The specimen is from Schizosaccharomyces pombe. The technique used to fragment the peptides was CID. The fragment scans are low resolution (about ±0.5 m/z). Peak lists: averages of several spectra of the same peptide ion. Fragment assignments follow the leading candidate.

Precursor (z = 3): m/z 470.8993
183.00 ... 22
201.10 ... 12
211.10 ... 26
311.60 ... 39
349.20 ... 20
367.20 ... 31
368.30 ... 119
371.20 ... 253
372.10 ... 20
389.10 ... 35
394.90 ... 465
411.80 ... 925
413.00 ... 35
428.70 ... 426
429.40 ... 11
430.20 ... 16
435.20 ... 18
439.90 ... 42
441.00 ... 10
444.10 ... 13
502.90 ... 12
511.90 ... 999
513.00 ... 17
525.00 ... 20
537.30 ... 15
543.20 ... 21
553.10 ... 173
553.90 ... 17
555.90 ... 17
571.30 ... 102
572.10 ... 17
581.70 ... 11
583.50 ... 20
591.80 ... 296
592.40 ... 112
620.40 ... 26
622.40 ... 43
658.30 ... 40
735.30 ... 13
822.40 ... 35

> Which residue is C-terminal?
Residue: arginine (R).

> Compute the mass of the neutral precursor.
1409.676 Da, from (m/z − 1.00728) × 3.

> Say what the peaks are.
511.90 y(8)²⁺, 411.80 y(6)²⁺, 394.90 y(9)³⁺ or b(7)²⁺, 591.80 y(9)²⁺, 371.20 b(3)-H2O, 368.30 y(5)²⁺, 571.30 b(5)-H2O, 622.40 y(4), 658.30 b(6)-H2O, 311.60 y(4)²⁺, 822.40 y(6), 389.10 b(3), 211.10 b(2)-H2O, 372.10 b(3)-H2O isotope

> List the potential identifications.
EVC(cam)SISLFHYR (confidence 99%)